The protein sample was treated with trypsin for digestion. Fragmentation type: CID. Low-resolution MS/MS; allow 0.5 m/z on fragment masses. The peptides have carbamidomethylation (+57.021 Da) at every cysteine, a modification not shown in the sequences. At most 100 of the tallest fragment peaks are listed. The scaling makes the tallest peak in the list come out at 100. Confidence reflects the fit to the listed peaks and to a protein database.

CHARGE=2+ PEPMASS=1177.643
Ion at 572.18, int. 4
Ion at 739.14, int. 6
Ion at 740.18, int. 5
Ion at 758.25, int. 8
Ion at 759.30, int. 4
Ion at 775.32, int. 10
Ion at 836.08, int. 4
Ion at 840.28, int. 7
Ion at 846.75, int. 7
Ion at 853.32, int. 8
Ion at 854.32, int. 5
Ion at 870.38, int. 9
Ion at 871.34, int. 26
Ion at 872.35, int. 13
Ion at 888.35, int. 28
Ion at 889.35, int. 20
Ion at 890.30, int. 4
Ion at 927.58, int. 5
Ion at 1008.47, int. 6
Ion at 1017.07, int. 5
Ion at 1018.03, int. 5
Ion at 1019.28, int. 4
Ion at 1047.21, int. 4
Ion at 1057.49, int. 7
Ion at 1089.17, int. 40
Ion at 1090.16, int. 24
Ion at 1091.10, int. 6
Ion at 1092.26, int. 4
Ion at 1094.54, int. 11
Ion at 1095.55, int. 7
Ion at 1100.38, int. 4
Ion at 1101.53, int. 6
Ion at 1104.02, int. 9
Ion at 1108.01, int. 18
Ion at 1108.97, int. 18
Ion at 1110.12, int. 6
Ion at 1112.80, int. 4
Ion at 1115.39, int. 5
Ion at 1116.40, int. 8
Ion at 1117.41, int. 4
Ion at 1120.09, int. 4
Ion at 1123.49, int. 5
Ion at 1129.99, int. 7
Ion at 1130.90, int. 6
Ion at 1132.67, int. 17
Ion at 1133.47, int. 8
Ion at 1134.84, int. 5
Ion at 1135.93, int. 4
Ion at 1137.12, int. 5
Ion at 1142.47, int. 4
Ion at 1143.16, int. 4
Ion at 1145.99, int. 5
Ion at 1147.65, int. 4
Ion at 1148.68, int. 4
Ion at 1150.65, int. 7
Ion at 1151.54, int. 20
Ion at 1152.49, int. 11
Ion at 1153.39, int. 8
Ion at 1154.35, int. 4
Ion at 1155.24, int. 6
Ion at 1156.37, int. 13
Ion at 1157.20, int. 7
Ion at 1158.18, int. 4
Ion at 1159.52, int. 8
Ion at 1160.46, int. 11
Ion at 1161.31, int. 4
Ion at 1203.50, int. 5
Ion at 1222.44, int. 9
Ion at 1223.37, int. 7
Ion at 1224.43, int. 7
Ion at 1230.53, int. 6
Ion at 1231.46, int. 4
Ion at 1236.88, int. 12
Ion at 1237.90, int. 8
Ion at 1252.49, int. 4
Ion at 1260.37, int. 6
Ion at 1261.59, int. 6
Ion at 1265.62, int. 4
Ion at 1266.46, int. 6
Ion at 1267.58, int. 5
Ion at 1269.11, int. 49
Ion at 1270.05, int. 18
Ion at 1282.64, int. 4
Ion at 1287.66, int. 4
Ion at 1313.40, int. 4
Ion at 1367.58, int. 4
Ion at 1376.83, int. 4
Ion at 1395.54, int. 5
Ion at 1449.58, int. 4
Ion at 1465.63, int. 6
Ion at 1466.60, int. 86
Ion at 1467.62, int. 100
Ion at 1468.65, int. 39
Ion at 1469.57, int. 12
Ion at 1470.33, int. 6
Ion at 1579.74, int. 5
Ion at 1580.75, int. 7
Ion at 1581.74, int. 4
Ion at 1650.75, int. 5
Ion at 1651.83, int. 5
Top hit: FLDTNLAIPFAGPPLNTPSLQK 0.90
Molecular formula: C110H172N26O31
Explained intensity: 31%
Precursor neutral mass: 2353.271 Da
Order taken from the database: L2-L6, P9-F10, P13-T17, P18-K22
Interpreted peaks: 572.18 [y5]; 758.25 [b7-NH3]; 759.30 [b7-NH3 iso1]; 775.32 [b7]; 870.38 [b8-H2O]; 871.34 [b8-NH3]; 872.35 [b8-NH3 iso1]; 888.35 [b8]; 889.35 [b8 iso1]; 1094.54 [y10]; 1095.55 [y10 iso1]; 1104.02 [y21++]; 1115.39 [b10-NH3]; 1132.67 [b10]; 1151.54 [y11]; 1152.49 [y11 iso1]; 1203.50 [b11]; 1466.60 [y14]; 1579.74 [y15]; 1580.75 [y15 iso1]; 1650.75 [y16]; 1651.83 [y16 iso1]